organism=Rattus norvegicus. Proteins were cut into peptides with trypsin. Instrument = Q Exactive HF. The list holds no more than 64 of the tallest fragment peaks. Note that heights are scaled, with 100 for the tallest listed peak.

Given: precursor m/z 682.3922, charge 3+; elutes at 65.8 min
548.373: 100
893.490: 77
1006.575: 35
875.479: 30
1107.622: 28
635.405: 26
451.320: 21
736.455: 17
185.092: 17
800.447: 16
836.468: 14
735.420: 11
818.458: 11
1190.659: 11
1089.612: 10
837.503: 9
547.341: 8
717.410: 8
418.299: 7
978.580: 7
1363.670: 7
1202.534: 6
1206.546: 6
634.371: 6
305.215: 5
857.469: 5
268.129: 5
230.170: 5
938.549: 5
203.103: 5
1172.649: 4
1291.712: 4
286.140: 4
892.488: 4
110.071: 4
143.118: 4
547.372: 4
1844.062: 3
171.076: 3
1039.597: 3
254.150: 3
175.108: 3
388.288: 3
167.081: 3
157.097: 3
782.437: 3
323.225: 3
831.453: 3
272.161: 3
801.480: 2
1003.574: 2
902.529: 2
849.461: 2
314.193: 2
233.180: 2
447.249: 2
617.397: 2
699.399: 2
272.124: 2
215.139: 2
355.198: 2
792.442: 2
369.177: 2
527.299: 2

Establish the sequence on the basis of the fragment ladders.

The precursor, m/z 682.3922 with charge state 3+, has neutral mass 2044.155 Da.

y ladder as read from the C-terminus, with water plus a proton (19.018) as the base:
y1 451.320: +432.302 = K(+304.21)
y2 548.373: +97.053 = P
y3 635.405: +87.032 = S
y4 736.455: +101.050 = T
y5 837.503: +101.048 = T
y6 938.549: +101.046 = T
y7 1039.597: +101.048 = T
What is left from the last y ion to MH+: 1005.57 = residues not identified by this step

The b ions, taken from the N-terminus, build up from a proton (1.007):
b1 418.299: +417.292 = L/I with the terminal +304.21
b2 547.341: +129.042 = E
b3 634.371: +87.030 = S
b4 735.420: +101.049 = T
b5 836.468: +101.048 = T
b6 893.490: +57.022 = G
b7 1006.575: +113.085 = L/I
b8 1107.622: +101.047 = T

This spectrum was matched to [+304.2071]-IESTTGITTTTSPK[+304.2071], which has a computed mass of 2044.155 Da. The masses do not tell L from I, so that choice is not read from the ladders.

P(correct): 0.99
Ion assignments:
mz,ion
451.320,y1
548.373,y2
635.405,y3
736.455,y4
837.503,y5
938.549,y6
1039.597,y7
418.299,b1
547.341,b2
634.371,b3
735.420,b4
836.468,b5
893.490,b6
1006.575,b7
1107.622,b8
617.397,y3-H2O
717.410,b4-H2O
818.458,b5-H2O
875.479,b6-H2O
1089.612,b8-H2O
1190.659,b9-H2O
1291.712,b10-H2O
978.580,a7
157.097,SP-CO internal
167.081,SP-H2O internal
175.108,TT-CO internal
185.092,SP internal
203.103,TT internal
215.139,IT internal
254.150,TGI-H2O internal
268.129,TSP-H2O internal
272.161,TGI internal
286.140,TSP internal
305.215,whole tag